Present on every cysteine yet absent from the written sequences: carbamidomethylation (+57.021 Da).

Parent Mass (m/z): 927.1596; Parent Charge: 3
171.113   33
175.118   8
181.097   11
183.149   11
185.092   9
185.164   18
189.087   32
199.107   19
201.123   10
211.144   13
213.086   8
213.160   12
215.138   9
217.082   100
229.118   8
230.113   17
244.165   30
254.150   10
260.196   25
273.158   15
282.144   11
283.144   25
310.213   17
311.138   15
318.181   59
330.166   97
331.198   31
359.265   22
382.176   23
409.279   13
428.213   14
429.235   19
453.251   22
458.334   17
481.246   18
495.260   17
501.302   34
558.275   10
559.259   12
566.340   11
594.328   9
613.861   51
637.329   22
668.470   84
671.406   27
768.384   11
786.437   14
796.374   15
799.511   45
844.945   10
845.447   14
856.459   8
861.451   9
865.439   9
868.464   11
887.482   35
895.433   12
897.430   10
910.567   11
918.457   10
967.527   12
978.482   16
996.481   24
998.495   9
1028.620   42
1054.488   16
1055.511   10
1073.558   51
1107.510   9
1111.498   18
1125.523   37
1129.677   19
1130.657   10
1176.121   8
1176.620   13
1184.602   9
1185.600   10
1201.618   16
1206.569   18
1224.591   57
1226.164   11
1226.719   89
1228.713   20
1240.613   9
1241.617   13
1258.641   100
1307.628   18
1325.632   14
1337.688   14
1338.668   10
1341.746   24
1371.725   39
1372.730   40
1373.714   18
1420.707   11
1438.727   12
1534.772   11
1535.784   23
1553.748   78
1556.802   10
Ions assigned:
217.08	b2
330.17	b3
1226.72	y11
668.47	y6
1553.75	b14
1224.59	b11
613.86	y11++
799.51	y7
1028.62	y9
189.09	a2
260.20	y2
1341.75	y12
359.27	y3
429.24	b4
199.11	PT internal
185.16	LV-CO internal
1307.63	b12-H2O
1111.50	b10
230.11	TQ internal
310.21	PIV internal
458.33	y4
1054.49	b9
1325.63	b12
428.21	PTTQ internal
1176.62	y21++ isotope
409.28	PIVV internal
211.14	PI internal
213.16	LV internal
1438.73	b13
1420.71	b13-H2O
183.15	PI-CO internal
181.10	PT-H2O internal
201.12	VE-CO internal
558.28	b5
215.14	IT internal
185.09	DP-CO internal
1176.12	y21++
213.09	DP internal
229.12	VE internal
Peptide matches:
* SELVEMEVHGITLDPTTQMPIVVLK - 0.99
Mods: none
Elemental formula: C123H207N29O39S2
Error: +0.8 ppm
Intensity explained: 48%
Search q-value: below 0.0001
Probably mixed in: VAFYLGQWTDGIGLSPK (2+), giving b2 171.11, y2 244.17, b3 318.18, y3 331.20, b4 481.25, y5 501.30, b5 594.33, y7 671.41, y8 786.44, y9 887.48, y10 1073.56, y11 1201.62, y12 1258.64, y13 1371.73

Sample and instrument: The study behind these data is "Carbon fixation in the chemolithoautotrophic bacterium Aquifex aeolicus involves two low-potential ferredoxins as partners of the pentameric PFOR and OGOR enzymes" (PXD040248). The sample analysed here came from Aquifex aeolicus. Sample conditions: strain: VF5; material: cells; medium: SME mineral medium with thiosulfate under H2/CO2; time: late exponential phase; extract: total protein extract (5% SDS), S-Trap digestion. Peptides were produced with trypsin as the protease. For these measurements the instrument was Q Exactive and fragmentation was done by HCD.